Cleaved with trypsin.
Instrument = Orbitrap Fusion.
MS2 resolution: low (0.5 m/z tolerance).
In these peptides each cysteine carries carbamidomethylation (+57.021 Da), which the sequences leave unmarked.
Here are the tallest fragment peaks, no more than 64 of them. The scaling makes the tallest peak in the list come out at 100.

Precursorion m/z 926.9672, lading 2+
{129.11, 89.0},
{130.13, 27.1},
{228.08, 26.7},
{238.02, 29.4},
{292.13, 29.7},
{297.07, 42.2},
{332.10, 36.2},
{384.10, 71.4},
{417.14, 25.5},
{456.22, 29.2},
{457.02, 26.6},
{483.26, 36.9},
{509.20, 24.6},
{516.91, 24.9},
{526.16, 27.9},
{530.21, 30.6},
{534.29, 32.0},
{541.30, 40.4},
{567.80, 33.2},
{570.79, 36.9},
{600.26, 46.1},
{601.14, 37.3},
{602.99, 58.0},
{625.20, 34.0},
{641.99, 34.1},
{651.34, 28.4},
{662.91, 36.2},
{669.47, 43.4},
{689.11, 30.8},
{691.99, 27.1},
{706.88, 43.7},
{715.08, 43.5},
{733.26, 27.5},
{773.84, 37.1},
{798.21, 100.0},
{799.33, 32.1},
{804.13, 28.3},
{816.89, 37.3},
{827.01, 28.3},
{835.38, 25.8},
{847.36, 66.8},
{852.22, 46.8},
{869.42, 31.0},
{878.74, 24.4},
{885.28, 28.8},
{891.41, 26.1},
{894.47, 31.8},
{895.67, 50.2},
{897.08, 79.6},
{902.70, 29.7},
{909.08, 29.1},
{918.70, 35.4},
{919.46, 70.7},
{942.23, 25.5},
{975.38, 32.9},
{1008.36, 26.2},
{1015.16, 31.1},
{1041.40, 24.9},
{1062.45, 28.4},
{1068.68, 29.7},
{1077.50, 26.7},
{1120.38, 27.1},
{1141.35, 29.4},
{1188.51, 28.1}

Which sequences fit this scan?
SPAQVAASEDVPTPATPSK (secure, 99%)

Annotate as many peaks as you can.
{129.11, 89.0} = ?,
{130.13, 27.1} = ?,
{228.08, 26.7} = a3+,
{238.02, 29.4} = b3-H2O+,
{292.13, 29.7} = ?,
{297.07, 42.2} = ?,
{332.10, 36.2} = ?,
{384.10, 71.4} = b4+,
{417.14, 25.5} = ?,
{456.22, 29.2} = ?,
{457.02, 26.6} = ?,
{483.26, 36.9} = b5+,
{509.20, 24.6} = ?,
{516.91, 24.9} = ?,
{526.16, 27.9} = a6+,
{530.21, 30.6} = ?,
{534.29, 32.0} = ?,
{541.30, 40.4} = ?,
{567.80, 33.2} = ?,
{570.79, 36.9} = ?,
{600.26, 46.1} = y6+,
{601.14, 37.3} = ?,
{602.99, 58.0} = ?,
{625.20, 34.0} = b7+,
{641.99, 34.1} = ?,
{651.34, 28.4} = ?,
{662.91, 36.2} = ?,
{669.47, 43.4} = ?,
{689.11, 30.8} = ?,
{691.99, 27.1} = ?,
{706.88, 43.7} = ?,
{715.08, 43.5} = ?,
{733.26, 27.5} = ?,
{773.84, 37.1} = ?,
{798.21, 100.0} = y8+,
{799.33, 32.1} = y8+ iso1,
{804.13, 28.3} = ?,
{816.89, 37.3} = ?,
{827.01, 28.3} = ?,
{835.38, 25.8} = ?,
{847.36, 66.8} = ?,
{852.22, 46.8} = ?,
{869.42, 31.0} = ?,
{878.74, 24.4} = ?,
{885.28, 28.8} = ?,
{891.41, 26.1} = ?,
{894.47, 31.8} = ?,
{895.67, 50.2} = ?,
{897.08, 79.6} = ?,
{902.70, 29.7} = ?,
{909.08, 29.1} = ?,
{918.70, 35.4} = p-NH3++,
{919.46, 70.7} = ?,
{942.23, 25.5} = ?,
{975.38, 32.9} = ?,
{1008.36, 26.2} = ?,
{1015.16, 31.1} = ?,
{1041.40, 24.9} = ?,
{1062.45, 28.4} = ?,
{1068.68, 29.7} = ?,
{1077.50, 26.7} = ?,
{1120.38, 27.1} = ?,
{1141.35, 29.4} = y11+,
{1188.51, 28.1} = ?

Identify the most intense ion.
The peak at m/z 798.21 belongs to y8+, i.e. the last 8 residues (PTPATPSK), charge 1+.

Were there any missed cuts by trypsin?
No missed cleavages.

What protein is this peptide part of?
Over compensating males, isoform A (ocm, Q9W198, Drosophila melanogaster), residues 200 to 218.